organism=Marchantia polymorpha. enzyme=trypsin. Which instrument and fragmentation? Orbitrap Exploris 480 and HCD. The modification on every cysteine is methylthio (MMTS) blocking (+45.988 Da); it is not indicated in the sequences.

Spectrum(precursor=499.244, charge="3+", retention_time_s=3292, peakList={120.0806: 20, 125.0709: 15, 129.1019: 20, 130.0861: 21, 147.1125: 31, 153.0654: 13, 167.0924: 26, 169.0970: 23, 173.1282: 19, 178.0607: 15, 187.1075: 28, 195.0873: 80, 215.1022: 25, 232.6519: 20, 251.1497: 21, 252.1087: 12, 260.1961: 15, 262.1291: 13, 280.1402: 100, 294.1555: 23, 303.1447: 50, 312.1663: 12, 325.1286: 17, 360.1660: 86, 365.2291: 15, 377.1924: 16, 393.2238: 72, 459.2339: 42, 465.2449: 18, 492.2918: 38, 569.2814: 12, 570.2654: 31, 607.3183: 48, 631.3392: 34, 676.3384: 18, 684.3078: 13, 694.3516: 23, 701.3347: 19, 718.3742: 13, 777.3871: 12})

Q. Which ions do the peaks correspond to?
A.
b3: 280.14
y3: 360.17
GH internal: 195.09
b4: 393.22
y2: 303.14
b6: 607.32
y4: 459.23
b5: 492.29
y5-17: 570.27
VD-28 internal: 187.11
GH-28 internal: 167.09
VD internal: 215.10
b7: 694.35
VGH internal: 294.16
HL internal: 251.15
immonium F: 120.08
y6: 701.33
HLVD internal: 465.24
b7-18: 676.34
a4: 365.23
b2-18: 125.07
y6-17: 684.31
b3-18: 262.13
b8-18: 777.39

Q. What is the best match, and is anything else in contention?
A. AAHLVDSTNQVGHF
Probability correct: 0.90
Close rivals: n/a

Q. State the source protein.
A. Plasma membrane ATPase (AXG93_1731s1010, A0A176VW81), residues 393 to 406 (not unique: other genes encoding it, 8).

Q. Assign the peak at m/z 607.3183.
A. The signal at m/z 607.3183 is annotated b6: the first 6 residues (AAHLVD), charge 1+.

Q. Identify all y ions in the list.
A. y2, y3, y4 and y6.

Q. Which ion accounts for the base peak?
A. m/z: 280.1402 | Ion: b3 | Description: the first 3 residues (AAH), charge 1+